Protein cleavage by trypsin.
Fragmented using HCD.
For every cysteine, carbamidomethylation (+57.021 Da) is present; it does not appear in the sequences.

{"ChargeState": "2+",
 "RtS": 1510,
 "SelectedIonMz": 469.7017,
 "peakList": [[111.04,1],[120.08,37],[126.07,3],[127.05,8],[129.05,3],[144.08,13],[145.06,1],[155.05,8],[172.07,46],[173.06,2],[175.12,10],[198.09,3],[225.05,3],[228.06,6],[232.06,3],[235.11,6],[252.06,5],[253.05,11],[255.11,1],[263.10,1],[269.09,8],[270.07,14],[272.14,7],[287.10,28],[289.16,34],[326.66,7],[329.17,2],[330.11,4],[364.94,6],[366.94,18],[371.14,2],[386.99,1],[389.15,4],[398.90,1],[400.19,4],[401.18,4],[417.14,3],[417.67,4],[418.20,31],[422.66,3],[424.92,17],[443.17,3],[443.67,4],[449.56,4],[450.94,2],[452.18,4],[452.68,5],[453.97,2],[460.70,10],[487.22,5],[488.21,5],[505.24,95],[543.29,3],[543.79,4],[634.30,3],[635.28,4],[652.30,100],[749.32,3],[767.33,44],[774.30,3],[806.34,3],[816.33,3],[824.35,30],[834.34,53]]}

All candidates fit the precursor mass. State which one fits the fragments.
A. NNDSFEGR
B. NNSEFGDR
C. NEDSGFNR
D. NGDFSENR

Answer D: NGDFSENR.

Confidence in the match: very strong
Peak identities: [(120.08, "F immonium"), (144.08, "a2"), (145.06, "internal GD-CO"), (155.05, "b2-NH3"), (172.07, "b2"), (173.06, "internal GD"), (175.12, "y1"), (235.11, "internal FS"), (263.10, "internal DF"), (269.09, "b3-H2O"), (270.07, "b3-NH3"), (272.14, "y2-NH3"), (287.10, "b3"), (289.16, "y2"), (326.66, "y5²⁺"), (400.19, "y3-H2O"), (401.18, "y3-NH3"), (417.14, "b4-NH3"), (418.20, "y3"), (460.70, "p-H2O²⁺"), (487.22, "y4-H2O"), (488.21, "y4-NH3"), (505.24, "y4"), (634.30, "y5-H2O"), (635.28, "y5-NH3"), (652.30, "y5"), (749.32, "y6-H2O"), (767.33, "y6"), (806.34, "y7-H2O"), (824.35, "y7")]